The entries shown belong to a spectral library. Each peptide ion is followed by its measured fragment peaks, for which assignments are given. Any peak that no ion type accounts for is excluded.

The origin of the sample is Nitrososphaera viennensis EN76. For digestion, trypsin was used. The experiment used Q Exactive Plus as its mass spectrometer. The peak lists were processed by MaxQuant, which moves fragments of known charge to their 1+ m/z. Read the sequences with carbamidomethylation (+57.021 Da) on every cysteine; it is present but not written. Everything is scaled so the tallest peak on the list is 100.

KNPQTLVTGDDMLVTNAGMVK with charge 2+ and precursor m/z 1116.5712
226.119	39 = b2-NH3;
243.145	13 = b2;
246.181	7 = y2;
309.156	4 = internal PQT-H2O;
327.166	20 = internal PQT;
340.161	3 = internal NPQ;
434.243	14 = y4;
440.249	23 = internal PQTL;
441.206	2 = internal NPQT;
451.231	1 = b4-NH3;
468.258	8 = b4;
505.282	7 = y5;
539.319	19 = internal PQTLV;
569.302	4 = b5;
619.324	13 = y6;
640.362	3 = internal PQTLVT;
682.392	7 = b6;
720.371	38 = y7;
763.439	2 = b7-H2O;
781.456	16 = b7;
819.439	11 = y8;
882.504	4 = b8;
986.491	2 = y19-H2O 2+;
1054.562	2 = b10;
1063.564	12 = y10;
1169.583	2 = b11;
1178.590	8 = y11;
1350.642	35 = y13;
1434.657	2 = y14-NH3;
1451.688	86 = y14;
1512.775	7 = b14;
1550.761	28 = y15;
1663.839	9 = y16;
1664.854	11 = y16 iso1;
1764.880	28 = y17;
1989.990	45 = y19;
2232.138	100 = precursor
Confidence in the match: high

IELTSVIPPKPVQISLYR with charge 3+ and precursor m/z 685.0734
175.119	4 = y1;
183.150	2 = internal IP-CO;
187.108	2 = internal SV;
197.129	2 = internal PV;
201.124	4 = internal IS;
211.145	2 = internal IP;
215.139	19 = a2;
226.155	5 = internal PK;
243.134	28 = b2;
270.144	4 = internal TSV-H2O;
288.156	3 = internal TSV;
323.208	8 = internal PPK;
356.219	4 = b3;
401.240	4 = internal LTSV;
457.266	2 = b4;
538.295	2 = y4;
625.356	2 = b6-H2O;
779.442	1 = y6;
798.978	2 = y14 2+;
849.500	2 = y15 2+;
850.009	2 = b16-NH3 2+;
906.045	2 = y16 2+;
975.564	18 = y8;
1200.710	8 = y10;
1297.763	100 = y11;
1410.845	4 = y12
Confidence in the match: high

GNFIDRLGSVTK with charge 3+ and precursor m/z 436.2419
120.081	95 = imm. F;
129.102	60 = y1-H2O;
130.086	39 = y1-NH3;
144.077	11 = a2;
147.113	73 = y1;
155.045	50 = b2-NH3;
172.072	73 = b2;
230.150	14 = y2-H2O;
248.160	52 = y2;
302.113	2 = b3-NH3;
319.140	5 = b3;
380.737	14 = y7 2+;
429.244	3 = y8-H2O 2+;
434.257	2 = y4;
491.280	15 = y5;
875.495	100 = y8;
988.579	59 = y9;
1135.648	45 = y10
Confidence in the match: high

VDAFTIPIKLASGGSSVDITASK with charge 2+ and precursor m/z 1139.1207
211.146	1 = internal IP;
216.135	1 = y2-H2O;
234.145	8 = y2;
286.140	7 = b3;
305.182	11 = y3;
334.143	2 = internal DAF;
339.239	9 = internal PIK;
405.213	1 = a4;
406.229	16 = y4;
433.204	1 = b4;
452.324	1 = internal IPIK;
516.246	25 = b5-H2O;
519.314	9 = y5;
523.357	3 = internal PIKLA;
534.257	4 = b5;
610.397	2 = internal PIKLAS;
619.346	2 = a6;
629.329	12 = b6-H2O;
634.344	3 = y6;
647.335	5 = b6;
815.955	4 = y17 2+;
1021.507	2 = y11;
1130.127	2 = precursor-H2O 2+;
1179.578	7 = y13;
1292.670	8 = y14;
1420.766	9 = y15;
1612.890	2 = y17-H2O;
1630.901	100 = y17;
1758.937	7 = b18;
2277.243	84 = precursor
Confidence in the match: high